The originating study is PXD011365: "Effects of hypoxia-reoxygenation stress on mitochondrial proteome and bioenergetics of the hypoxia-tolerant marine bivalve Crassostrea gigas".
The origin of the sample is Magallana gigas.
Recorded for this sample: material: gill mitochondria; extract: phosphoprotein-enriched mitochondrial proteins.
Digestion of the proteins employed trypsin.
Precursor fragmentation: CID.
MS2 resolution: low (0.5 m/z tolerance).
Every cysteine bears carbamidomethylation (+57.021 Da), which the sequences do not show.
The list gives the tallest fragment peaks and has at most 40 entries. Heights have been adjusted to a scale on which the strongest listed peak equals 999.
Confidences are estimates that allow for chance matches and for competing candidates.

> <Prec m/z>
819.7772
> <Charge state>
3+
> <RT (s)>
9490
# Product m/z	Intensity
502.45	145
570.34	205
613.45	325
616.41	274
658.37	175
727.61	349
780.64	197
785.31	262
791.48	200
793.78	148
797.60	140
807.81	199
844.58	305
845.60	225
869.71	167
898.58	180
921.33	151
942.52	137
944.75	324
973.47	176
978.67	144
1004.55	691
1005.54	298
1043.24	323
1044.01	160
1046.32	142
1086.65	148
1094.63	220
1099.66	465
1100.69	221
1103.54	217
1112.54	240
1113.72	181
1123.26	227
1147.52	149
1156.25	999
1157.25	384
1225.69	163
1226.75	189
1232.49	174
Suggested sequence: IVDEISQLTLLEVCDLNELLK (0.99)
Mods: only the fixed ones
Elemental formula: C108H185N25O37S
Theoretical neutral mass: 2456.3084 Da
Precursor error: +0.6 ppm
Intensity explained: 72%
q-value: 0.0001
Stretches of unproven order: I1-V2, D3-I5, S6-Q7, T9-L10, D15-L16
Peak annotations:
1156.25 b_20++
1004.55 y_8
1099.66 b_19++
727.61 b_13++
613.45 b_11++
944.75 y_16++
1043.24 b_18++
844.58 y_7
1005.54 y_8 isotope
616.41 y_5
785.31 b_7
1112.54 b_10
1123.26 y_19++
1094.63 b_10-H2O
1103.54 y_9
570.34 b_5
807.81 b_14++
780.64 y_13++
1113.72 b_10 isotope
898.58 b_8
1232.49 y_10
1225.69 b_11
1086.65 y_9-NH3
502.45 y_4
978.67 b_17++